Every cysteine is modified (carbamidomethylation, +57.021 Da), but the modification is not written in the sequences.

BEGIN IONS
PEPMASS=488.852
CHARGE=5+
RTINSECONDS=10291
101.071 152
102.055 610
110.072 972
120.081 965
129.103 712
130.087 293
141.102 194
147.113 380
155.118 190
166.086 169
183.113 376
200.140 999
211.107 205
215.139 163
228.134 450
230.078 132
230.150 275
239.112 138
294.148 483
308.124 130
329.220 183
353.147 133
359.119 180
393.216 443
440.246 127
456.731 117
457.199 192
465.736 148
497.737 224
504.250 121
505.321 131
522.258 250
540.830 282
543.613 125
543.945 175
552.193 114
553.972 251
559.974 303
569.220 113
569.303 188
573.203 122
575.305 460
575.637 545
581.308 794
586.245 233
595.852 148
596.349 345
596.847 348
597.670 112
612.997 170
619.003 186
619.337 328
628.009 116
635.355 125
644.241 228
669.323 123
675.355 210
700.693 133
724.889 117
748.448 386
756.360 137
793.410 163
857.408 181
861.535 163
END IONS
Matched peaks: 200.140 -> a2; 110.072 -> imm H; 120.081 -> imm F; 581.308 -> y14+++; 129.103 -> y1-H2O; 102.055 -> imm E; 294.148 -> y2; 228.134 -> b2; 393.216 -> y3; 147.113 -> y1; 619.337 -> y15+++ iso1; 130.087 -> y1-NH3; 230.150 -> y2-CH4SO; 522.258 -> y4; 586.245 -> b5; 497.737 -> y8++; 211.107 -> b2-NH3; 619.003 -> y15+++; 329.220 -> y3-CH4SO; 857.408 -> y7; 359.119 -> NDE internal; 543.945 -> y13+++ iso1; 793.410 -> y7-CH4SO; 465.736 -> y8-CH4SO++; 239.112 -> HT internal; 756.360 -> y6; 230.078 -> ND internal; 543.613 -> y13+++; 669.323 -> y5; 504.250 -> y4-H2O; 569.220 -> b5-NH3
Possible peptides:
* NLNDEILDRIIHHTSFEVM(ox)K [0.99]
Modified residues: oxidation on M19
Calculated monoisotopic mass: 2439.2216 Da
Intensity explained: 61%
Backbone bonds with an ion: 12 of 19
Protein: Sulfotransferase 1B1 (SULT1B1, O43704)
Location: 215-234
Neutral mass: 2439.224 Da

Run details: The sample originates from Homo sapiens. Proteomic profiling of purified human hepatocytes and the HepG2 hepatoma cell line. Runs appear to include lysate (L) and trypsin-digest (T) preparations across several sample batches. Sample conditions: method: Q Exactive, LC-MS/MS. Proteins were digested with trypsin. Fragmentation = HCD.